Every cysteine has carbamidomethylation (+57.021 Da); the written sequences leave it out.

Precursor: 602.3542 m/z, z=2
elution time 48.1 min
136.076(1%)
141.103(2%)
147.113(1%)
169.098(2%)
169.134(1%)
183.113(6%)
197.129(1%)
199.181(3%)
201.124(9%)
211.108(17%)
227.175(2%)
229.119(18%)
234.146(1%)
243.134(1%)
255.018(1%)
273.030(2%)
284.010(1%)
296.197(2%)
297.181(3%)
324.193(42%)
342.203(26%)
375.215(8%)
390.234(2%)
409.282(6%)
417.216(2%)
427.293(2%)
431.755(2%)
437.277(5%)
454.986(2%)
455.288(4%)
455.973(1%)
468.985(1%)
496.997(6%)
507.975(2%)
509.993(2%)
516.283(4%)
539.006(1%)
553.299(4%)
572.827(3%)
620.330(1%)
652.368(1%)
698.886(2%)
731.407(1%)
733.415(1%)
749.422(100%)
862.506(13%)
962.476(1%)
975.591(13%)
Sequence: [Acetyl]-SVLIPVYGVSK
Assignment confidence: 99%
PTMs: acetylation on the N-terminus; Error: +2.3 ppm; Matched intensity: 85%; Backbone bonds with an ion: 8 of 10; Taxon: Homo sapiens; Neutral mass: 1202.694 Da; Order not fixed by the main ion series: S1-V2, G8-V9
Peaks accounted for: 147.113 [y1], 234.146 [y2], 390.234 [y4], 553.299 [y5], 652.368 [y6], 749.422 [y7], 375.215 [y7++], 862.506 [y8], 431.755 [y8++], 975.591 [y9], 229.119 [b2], 342.203 [b3], 455.288 [b4], 731.407 [y7-H2O], 211.108 [b2-H2O], 324.193 [b3-H2O], 437.277 [b4-H2O], 201.124 [a2], 427.293 [a4], 169.134 [int PV-CO], 197.129 [int PV], 199.181 [int LI-CO], 227.175 [int LI], 417.216 [int PVYG], 516.283 [int PVYGV], 136.076 [imm(Y)]

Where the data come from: Organism of origin: Homo sapiens. Protease: trypsin. Frag. method: HCD.